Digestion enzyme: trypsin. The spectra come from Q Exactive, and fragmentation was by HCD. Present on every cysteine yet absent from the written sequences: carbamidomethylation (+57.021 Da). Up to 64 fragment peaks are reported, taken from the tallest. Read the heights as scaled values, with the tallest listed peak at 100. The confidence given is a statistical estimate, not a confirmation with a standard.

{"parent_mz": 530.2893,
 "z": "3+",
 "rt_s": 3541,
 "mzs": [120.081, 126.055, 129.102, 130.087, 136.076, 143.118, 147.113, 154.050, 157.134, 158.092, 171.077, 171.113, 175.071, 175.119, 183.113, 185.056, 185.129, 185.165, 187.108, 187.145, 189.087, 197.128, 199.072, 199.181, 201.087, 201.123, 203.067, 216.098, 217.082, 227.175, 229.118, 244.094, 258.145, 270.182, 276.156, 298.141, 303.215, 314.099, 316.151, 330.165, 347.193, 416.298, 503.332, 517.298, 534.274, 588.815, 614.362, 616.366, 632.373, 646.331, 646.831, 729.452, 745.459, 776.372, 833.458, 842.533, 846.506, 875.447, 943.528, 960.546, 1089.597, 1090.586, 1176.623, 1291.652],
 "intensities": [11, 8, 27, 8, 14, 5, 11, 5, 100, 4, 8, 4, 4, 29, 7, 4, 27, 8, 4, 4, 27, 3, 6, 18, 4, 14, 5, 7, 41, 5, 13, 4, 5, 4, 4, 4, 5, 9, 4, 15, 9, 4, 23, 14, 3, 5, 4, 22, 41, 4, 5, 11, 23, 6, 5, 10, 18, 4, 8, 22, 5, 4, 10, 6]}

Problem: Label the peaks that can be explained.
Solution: 175.119 -> y1 +R, 303.215 -> y2 +K, 416.298 -> y3 +I, 503.332 -> y4 +S, 632.373 -> y5 +E, 745.459 -> y6 +I, 846.506 -> y7 +T, 960.546 -> y8 +N, 1089.597 -> y9 +E, 1176.623 -> y10 +S, 588.815 -> y10^2, 1291.652 -> y11 +D, 646.331 -> y11^2, 185.129 -> b2 +AI, 158.092 -> y1-NH3, 614.362 -> y5-H2O, 943.528 -> y8-NH3, 157.134 -> a2, 175.071 -> DS-CO internal, 183.113 -> SI-H2O internal, 185.056 -> DS-H2O internal, 189.087 -> SE-CO internal, 199.072 -> SE-H2O internal, 199.181 -> II-CO internal, 201.123 -> SI internal, 203.067 -> DS internal, 216.098 -> NT internal, 217.082 -> SE internal, 227.175 -> II internal, 229.118 -> ID internal, 244.094 -> EN internal, 298.141 -> IDS-H2O internal, 316.151 -> IDS internal, 330.165 -> IES internal, 646.831 -> y11^2 isotope

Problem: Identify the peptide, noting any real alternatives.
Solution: AIIDSENTIESIKR (confidence 0.99)

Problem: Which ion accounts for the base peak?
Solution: The signal at m/z 157.134 is annotated a2: the first 2 residues (AI), charge 1+, minus CO.

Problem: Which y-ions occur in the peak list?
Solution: y1, y2, y3, y4, y5, y6, y7, y8, y9, y10 and y11.

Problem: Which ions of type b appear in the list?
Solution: b2.